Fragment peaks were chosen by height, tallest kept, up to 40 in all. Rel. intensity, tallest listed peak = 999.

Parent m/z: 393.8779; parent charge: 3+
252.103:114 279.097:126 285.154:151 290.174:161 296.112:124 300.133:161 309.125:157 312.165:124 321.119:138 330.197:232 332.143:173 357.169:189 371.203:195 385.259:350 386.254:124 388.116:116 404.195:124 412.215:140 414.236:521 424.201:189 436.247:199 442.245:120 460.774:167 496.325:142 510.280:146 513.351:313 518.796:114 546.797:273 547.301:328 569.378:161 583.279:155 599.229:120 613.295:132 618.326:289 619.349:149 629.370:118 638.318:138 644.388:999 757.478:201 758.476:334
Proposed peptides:
#1 SGDYIMKPIR, probability 99%
Modifications: none
Calculated monoisotopic mass: 1178.6118 Da
Error: +0.1 ppm
Backbone bonds with an ion: 6 of 9
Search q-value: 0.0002
Residues whose order the peaks leave open: G2-D3, P8-R10
Peak assignments: 385.259: y3 | 513.351: y4 | 644.388: y5 | 757.478: y6 | 460.774: y7^2+ | 546.797: y9^2+ | 496.325: y4-NH3 | 547.301: y9^2+ isotope

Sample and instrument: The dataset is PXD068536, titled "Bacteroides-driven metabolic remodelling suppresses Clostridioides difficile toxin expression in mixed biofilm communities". The sample analysed here came from Phocaeicola dorei CL02T00C15. The study asks how Bacteroides species change Clostridioides difficile toxin expression in mixed biofilms. Proteomics compares Phocaeicola (Bacteroides) dorei biofilms grown alone with biofilms co-cultured with C. difficile, three biological replicates each. Conditions of this sample: strain: CL02T00C15; medium: SAB+ broth. The proteins were cleaved with trypsin. Data acquired on timsTOF Pro.